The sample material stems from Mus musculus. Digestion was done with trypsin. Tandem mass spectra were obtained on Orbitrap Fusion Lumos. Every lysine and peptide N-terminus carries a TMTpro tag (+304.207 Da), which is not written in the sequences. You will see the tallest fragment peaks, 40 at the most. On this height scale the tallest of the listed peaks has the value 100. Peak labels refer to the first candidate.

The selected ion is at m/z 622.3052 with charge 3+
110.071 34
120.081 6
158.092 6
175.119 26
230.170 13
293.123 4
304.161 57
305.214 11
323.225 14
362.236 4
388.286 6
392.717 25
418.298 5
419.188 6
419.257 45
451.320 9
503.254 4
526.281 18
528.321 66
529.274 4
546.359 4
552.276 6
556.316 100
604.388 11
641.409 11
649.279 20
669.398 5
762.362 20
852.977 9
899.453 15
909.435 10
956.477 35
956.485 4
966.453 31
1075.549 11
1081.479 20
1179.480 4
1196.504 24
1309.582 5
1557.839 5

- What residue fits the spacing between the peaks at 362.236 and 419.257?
  A difference of 57.021 is observed; it matches glycine (G), residue mass 57.021.

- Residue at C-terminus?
  R, that is, arginine.

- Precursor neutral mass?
  1863.894 Da, i.e. (m/z − 1.00728) × 3.

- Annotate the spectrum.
  y1: 175.12
y2: 304.16
y3: 419.19
y5: 649.28
y6: 762.36
y7: 909.44
y8: 966.45
y9: 1081.48
y10: 1196.50
y11: 1309.58
b1: 362.24
b2: 419.26
b3: 556.32
b4: 669.40
b5^2: 392.72
b6: 899.45
b7: 956.48
b8^2: 552.28
y1-17: 158.09
y10-17: 1179.48
a3: 528.32
a4: 641.41
Imm-H: 110.07
Imm-F: 120.08
tag ion: 305.21

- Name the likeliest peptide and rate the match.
  - GGHIN[+0.9840]DGFLTEDER	0.99

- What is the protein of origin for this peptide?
  Collectrin (Cltrn, Q9ESG4), residues 205 to 218.

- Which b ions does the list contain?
  b1, b2, b3, b4, b5, b6, b7 and b8.

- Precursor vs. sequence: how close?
  Theory gives m/z 622.3047; the error is then +0.8 ppm.